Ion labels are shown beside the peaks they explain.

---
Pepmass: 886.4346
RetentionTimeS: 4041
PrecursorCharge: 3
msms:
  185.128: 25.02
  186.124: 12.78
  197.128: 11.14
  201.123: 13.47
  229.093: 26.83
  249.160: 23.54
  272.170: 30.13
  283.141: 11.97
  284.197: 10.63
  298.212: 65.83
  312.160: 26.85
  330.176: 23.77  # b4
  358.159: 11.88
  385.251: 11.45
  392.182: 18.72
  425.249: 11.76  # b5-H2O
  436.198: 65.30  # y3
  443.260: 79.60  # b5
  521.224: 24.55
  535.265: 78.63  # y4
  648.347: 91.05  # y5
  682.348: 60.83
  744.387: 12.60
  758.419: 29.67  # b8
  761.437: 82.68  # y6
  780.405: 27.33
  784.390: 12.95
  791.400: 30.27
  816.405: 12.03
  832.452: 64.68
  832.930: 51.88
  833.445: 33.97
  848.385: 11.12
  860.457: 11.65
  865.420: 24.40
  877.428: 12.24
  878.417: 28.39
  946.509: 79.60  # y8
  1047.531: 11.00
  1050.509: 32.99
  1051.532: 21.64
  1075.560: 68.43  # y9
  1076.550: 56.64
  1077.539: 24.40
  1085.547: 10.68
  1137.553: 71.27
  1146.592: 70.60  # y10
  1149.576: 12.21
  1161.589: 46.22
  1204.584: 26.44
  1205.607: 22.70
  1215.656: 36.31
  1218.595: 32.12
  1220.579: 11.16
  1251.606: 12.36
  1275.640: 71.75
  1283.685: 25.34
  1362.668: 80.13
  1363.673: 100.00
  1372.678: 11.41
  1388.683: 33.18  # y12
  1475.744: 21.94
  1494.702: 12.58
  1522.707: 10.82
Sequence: GSGKIPAFNM(+15.99)SYNQAENALLVC(+57.02)TR, probability 90%
Modified residues: oxidation on M10 and carbamidomethylation on C22; Formula: C113H181N33O37S2; Monoisotopic mass: 2656.2738 Da; Precursor error: +3.1 ppm; Cleavages seen: 11 of 23; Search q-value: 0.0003; Protein: Coatomer subunit alpha (A0A7M7H8T3); Protein positions: 361-384; Taxon: Nasonia vitripennis; Neutral mass: 2656.282 Da; Residues the ladder does not order: G1-K4, P6-F8, N9-Y12, N13-Q14, N17-A18, C22-R24
Probable second peptide in the scan: AIIISGGPSSVYAVDAPR (2+), giving b2 185.128, y2 272.170, b3 298.212, y7 791.400, y11 1161.589, y14 1362.668, y15 1475.744

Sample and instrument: Species of origin: Nasonia vitripennis. Cleaved with trypsin. The peptides were measured on Q Exactive HF.